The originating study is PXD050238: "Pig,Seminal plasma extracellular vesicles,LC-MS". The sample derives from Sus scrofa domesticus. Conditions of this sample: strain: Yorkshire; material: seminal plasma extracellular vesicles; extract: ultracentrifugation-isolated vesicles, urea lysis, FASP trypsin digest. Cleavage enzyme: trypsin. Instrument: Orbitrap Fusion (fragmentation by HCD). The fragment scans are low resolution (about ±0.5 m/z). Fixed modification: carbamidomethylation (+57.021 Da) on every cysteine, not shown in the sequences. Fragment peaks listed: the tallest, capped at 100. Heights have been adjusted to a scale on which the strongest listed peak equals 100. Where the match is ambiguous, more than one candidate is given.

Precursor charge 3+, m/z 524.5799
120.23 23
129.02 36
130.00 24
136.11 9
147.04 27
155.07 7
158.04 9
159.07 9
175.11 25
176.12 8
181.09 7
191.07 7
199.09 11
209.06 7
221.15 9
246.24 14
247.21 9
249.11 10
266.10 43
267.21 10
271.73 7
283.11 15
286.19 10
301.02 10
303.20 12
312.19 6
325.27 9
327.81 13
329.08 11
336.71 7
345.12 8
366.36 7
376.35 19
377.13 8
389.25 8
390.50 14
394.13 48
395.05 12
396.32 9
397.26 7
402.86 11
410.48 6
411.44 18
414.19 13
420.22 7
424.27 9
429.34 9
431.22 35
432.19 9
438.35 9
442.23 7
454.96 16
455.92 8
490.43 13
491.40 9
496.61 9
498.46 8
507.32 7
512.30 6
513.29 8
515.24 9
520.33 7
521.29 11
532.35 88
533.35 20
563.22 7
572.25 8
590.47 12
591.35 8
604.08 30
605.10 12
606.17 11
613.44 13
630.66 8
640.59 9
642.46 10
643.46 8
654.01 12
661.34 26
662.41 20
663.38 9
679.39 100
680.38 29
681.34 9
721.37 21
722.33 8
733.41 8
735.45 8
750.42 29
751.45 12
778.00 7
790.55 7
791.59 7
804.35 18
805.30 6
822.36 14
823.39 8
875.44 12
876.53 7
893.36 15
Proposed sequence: GAHQPDN(deam)TAFTQQR [95%]
Modified residues: deamidation on N7
Matched intensity: 46%
Cleavages seen: 11 of 13
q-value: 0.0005
Protein match: Cell cycle control protein (TMEM30B, A0A4X1WCS0)
Residues: 9-22
Organism: Sus scrofa
Peaks accounted for: 129.02 (b2); 158.04 (y1-17); 175.11 (y1); 246.24 (b5(2+)); 266.10 (b3); 303.20 (y2); 394.13 (b4); 395.05 (b4+i); 414.19 (y3-17); 431.22 (y3); 432.19 (y3+i); 515.24 (y4-17); 532.35 (y4); 533.35 (y4+i); 654.01 (y11(2+)); 661.34 (y5-18); 679.39 (y5); 680.38 (y5+i); 721.37 (b7); 750.42 (y6); 751.45 (y6+i); 804.35 (b8-18); 822.36 (b8); 823.39 (b8+i); 893.36 (b9)